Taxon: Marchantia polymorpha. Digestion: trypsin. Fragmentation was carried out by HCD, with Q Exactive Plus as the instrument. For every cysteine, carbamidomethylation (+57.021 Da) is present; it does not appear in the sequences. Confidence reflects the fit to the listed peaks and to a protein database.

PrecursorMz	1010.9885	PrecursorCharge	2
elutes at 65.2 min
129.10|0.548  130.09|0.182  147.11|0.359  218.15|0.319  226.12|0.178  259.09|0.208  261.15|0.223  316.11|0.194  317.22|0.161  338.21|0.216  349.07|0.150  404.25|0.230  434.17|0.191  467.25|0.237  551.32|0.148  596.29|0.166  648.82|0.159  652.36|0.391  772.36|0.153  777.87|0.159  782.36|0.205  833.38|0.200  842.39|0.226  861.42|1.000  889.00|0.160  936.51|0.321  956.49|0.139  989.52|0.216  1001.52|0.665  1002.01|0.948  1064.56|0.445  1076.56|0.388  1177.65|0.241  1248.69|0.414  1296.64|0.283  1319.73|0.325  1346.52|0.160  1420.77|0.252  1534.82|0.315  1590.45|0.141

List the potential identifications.
[Gln->pyro-Glu]-QIIEEEGYSKPSSESLNK [99%]

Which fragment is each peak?
129.10 is y(1)-H2O | 130.09 is y(1)-NH3 | 147.11 is y(1) | 261.15 is y(2) | 316.11 is EEG internal | 338.21 is b(3) | 467.25 is b(4) | 596.29 is b(5) | 648.82 is y(12)^2 | 777.87 is y(14)^2 | 782.36 is b(7) | 833.38 is y(15)-H2O^2 | 842.39 is y(15)^2 | 861.42 is y(8) | 989.52 is y(9) | 1076.56 is y(10) | 1296.64 is y(12)
Probably mixed in: ENNKNTAALQGNITFSVAK/2 at m/z 1010.53, with 218.15 is y(2) | 317.22 is y(3) | 551.32 is y(5) | 652.36 is y(6) | 936.51 is y(9) | 1177.65 is y(11) | 1248.69 is y(12) | 1319.73 is y(13) | 1420.77 is y(14) | 1534.82 is y(15)